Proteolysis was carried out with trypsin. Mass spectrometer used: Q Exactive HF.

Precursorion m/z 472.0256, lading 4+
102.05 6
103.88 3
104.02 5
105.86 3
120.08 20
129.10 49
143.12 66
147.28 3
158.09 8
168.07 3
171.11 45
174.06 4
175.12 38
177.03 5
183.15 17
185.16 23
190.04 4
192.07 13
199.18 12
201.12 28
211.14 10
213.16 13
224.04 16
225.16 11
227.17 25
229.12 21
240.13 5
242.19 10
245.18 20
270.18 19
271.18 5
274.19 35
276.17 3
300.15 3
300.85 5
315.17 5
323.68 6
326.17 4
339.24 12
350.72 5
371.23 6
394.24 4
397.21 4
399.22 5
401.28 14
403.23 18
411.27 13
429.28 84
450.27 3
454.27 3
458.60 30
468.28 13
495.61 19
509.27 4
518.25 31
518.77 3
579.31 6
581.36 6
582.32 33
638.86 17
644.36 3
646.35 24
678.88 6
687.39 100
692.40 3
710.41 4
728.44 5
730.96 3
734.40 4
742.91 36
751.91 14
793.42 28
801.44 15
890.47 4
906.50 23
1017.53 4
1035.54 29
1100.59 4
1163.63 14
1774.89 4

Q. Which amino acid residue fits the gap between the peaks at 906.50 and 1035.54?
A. A difference of 129.04 is observed; it matches glutamate (E), residue mass 129.04.

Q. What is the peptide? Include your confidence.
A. LGLVEPLKELFKDEVR
Est. probability: 99%

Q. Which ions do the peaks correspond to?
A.
ion	m/z
Imm-E	102.05
Imm-F	120.08
a2	143.12
y1-NH3	158.09
b2	171.11
y1	175.12
internal-PL-CO	183.15
internal-LV-CO	185.16
internal-VE-CO	201.12
internal-PL	211.14
internal-LV	213.16
internal-VE	229.12
internal-LK	242.19
internal-GLV	270.18
y2	274.19
internal-FK	276.17
y5-NH3^2+	315.17
y5^2+	323.68
internal-VEP	326.17
internal-PLK	339.24
y6^2+	397.21
internal-GLVE	399.22
y3	403.23
y11^3+	458.60
internal-EPLK	468.28
y8-H2O^2+	509.27
y4	518.25
internal-PLKEL	581.36
y9^2+	582.32
y10^2+	638.86
y5	646.35
y11-NH3^2+	678.88
y11^2+	687.39
y12-H2O^2+	742.91
y12^2+	751.91
y6	793.42
y13^2+	801.44
y7	906.50
y8-H2O	1017.53
y8	1035.54
y9	1163.63

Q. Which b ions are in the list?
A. b2.

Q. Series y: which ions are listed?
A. y1, y2, y3, y4, y5, y6, y7, y8, y9, y10, y11, y12 and y13.